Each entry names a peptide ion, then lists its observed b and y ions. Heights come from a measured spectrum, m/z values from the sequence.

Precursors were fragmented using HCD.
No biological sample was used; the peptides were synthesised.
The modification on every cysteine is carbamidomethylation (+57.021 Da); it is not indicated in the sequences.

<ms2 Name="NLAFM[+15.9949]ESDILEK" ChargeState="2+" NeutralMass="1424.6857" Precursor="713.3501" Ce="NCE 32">
<mzs>147.113 228.134 276.155 299.171 389.239 446.240 490.734 502.324 564.268 593.275 599.787 617.350 656.329 704.383 722.318 809.350 833.425 924.377 980.461 1037.461 1127.529 1198.566</mzs>
<intensities>12 100 15 60 22 3 7 18 11 1 2 7 1 21 1 1 29 2 27 1 31 31</intensities>
<label>"y1" "b2" "y2" "b3" "y3" "b4" "y8++" "y4" "y9++" "b5" "y10++" "y5" "y11++" "y6" "b6" "b7" "y7" "b8" "y8" "b9" "y9" "y10"</label>
</ms2>

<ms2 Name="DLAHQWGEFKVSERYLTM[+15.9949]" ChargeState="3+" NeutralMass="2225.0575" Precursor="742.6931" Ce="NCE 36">
<mzs>166.053 229.118 267.101 300.155 350.178 437.214 469.212 565.273 571.797 645.332 656.328 699.349 738.364 751.352 808.374 828.392 831.403 842.416 895.433 915.424 937.416 963.962 980.489 999.481 1014.492 1084.485 1142.587</mzs>
<intensities>100 68 59 16 5 65 7 76 13 18 12 16 10 31 26 21 19 7 11 95 55 11 7 9 62 23 12</intensities>
<label>"y1" "b2" "y2" "b3" "y5++" "b4" "b8++" "b5" "y9++" "y10++" "b11++" "y5" "y12++" "b6" "b7" "y6" "y13++" "b14++" "y14++" "y7" "b8" "y15++" "b16++" "y16++" "y8" "b9" "y9"</label>
</ms2>

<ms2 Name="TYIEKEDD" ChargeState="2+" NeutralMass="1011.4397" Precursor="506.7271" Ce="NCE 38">
<mzs>134.045 249.072 265.118 374.672 378.114 378.202 456.203 506.209 635.252 748.336 764.383 911.399</mzs>
<intensities>20 7 50 1 7 2 1 100 46 33 1 2</intensities>
<label>"y1" "y2" "b2" "y6++" "y3" "b3" "y7++" "y4" "y5" "y6" "b6" "y7"</label>
</ms2>

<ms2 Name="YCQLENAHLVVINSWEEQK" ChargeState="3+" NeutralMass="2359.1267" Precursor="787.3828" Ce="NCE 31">
<mzs>147.113 275.171 324.101 404.214 452.160 508.716 533.257 664.327 719.336 741.391 777.890 833.931 898.452 920.411 954.994 1016.425 1019.024 1033.495 1099.039 1132.563 1228.578 1231.632 1327.646 1344.716 1481.775</mzs>
<intensities>46 27 100 21 34 20 38 23 25 13 11 16 27 63 39 9 28 66 15 86 9 65 9 35 9</intensities>
<label>"y1" "y2" "b2" "y3" "b3" "b8++" "y4" "b11++" "y5" "y12++" "b13++" "y14++" "y15++" "y7" "y16++" "b8" "y17++" "y8" "y18++" "y9" "b10" "y10" "b11" "y11" "y12"</label>
</ms2>